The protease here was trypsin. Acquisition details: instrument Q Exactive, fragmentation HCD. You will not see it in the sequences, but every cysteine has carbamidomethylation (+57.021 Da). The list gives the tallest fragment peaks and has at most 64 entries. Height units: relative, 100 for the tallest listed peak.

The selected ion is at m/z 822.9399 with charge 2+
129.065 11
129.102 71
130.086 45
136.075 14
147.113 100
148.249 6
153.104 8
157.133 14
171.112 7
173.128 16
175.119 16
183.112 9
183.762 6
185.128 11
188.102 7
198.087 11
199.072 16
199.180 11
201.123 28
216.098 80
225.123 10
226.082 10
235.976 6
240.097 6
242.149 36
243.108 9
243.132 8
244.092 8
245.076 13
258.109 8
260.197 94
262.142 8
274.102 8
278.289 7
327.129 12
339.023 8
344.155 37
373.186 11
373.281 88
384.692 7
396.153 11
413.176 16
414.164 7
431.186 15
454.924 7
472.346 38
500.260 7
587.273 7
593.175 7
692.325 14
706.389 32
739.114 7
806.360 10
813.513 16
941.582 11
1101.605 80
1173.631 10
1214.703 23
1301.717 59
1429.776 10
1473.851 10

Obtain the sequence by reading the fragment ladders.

The precursor's neutral mass is 1643.865 Da, given m/z 822.9399 and charge 2+.

From a start of water plus a proton (19.018), the y ions read from the C-terminal end:
y1 147.113: +128.095 = K
y2 260.197: +113.084 = L/I
y3 373.281: +113.084 = L/I
y4 472.346: +99.065 = V
y(n) 813.513: +341.167 = unidentified residues
y(n) 941.582: +128.069 = Q
y(n) 1101.605: +160.023 = C(+57.02)
y(n) 1214.703: +113.098 = L/I
y(n) 1301.717: +87.014 = S
y(n) 1429.776: +128.059 = Q
Mass difference, last y ion to MH+: 215.10 = a mass that would fit N + T, or Q + S

The b-ion series, read from the N-terminus, with a start of 1.007 (one proton):
b2 216.098: +215.091 = a mass that would fit N + T, or Q + S
b3 344.155: +128.057 = Q
b4 431.186: +87.031 = S

Reading, N- to C-terminus: <gap 215.091>QSLCQ<gap 341.167>VLLK (unresolved stretches are given as masses). L = Leu or Ile.

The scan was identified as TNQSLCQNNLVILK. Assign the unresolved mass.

- TN: calculated 215.091, observed 215.091
- NNL: calculated 341.170, observed 341.167
Its calculated mass is 1643.866 Da, and the precursor gives 1643.865.

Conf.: 0.99
Labelled peaks:
y1 +K: 147.113
y2 +L: 260.197
y3 +I: 373.281
y4 +V: 472.346
y7 +NNL: 813.513
y8 +Q: 941.582
y9 +C: 1101.605
y10 +L: 1214.703
y11 +S: 1301.717
y12 +Q: 1429.776
b2 +TN: 216.098
b3 +Q: 344.155
b4 +S: 431.186
y1-H2O: 129.102
y1-NH3: 130.086
y12-H2O++: 706.389
b2-H2O: 198.087
b2-NH3: 199.072
b3-NH3: 327.129
b4-H2O: 413.176
b4-NH3: 414.164
a2: 188.102
internal-SL-CO: 173.128
internal-SL-H2O: 183.112
internal-SL: 201.123
internal-NQ: 243.108